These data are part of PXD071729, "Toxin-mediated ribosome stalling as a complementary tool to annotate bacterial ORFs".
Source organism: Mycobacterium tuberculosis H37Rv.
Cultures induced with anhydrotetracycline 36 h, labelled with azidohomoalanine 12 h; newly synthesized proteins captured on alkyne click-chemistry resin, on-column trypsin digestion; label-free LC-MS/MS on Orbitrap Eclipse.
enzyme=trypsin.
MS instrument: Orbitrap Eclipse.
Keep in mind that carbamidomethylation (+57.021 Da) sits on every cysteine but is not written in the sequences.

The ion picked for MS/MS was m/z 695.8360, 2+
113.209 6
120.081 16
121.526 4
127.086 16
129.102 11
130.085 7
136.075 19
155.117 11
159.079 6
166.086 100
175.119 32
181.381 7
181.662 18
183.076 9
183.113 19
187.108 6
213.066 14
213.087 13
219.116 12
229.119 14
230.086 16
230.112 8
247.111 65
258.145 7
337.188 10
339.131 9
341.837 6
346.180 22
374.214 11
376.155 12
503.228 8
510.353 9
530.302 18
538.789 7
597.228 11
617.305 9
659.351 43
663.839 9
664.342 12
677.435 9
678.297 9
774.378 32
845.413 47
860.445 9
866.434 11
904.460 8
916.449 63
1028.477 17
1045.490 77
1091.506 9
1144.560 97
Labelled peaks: 175.119: y1, 374.214: y3, 530.302: y5, 659.351: y6, 774.378: y7, 845.413: y8, 916.449: y9, 1045.490: y10, 1144.560: y11, 247.111: b2, 346.180: b3, 183.113: b2-CH4SO, 219.116: a2, 663.839: precursor-CH4SO++, 229.119: internal-VE, 376.155: internal-M(+15.99)VE, 664.342: precursor-CH4SO++ iso1
Matches:
1. VM(+15.99)VEAADEGVAQR - 0.99
Modifications: oxidation on M2
Share of listed intensity explained: 57%
Cleavages seen: 9 of 12
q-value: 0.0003
Protein's organism: Mycobacterium tuberculosis
Stretches of unproven order: V1-M2, G9-V10, A11-Q12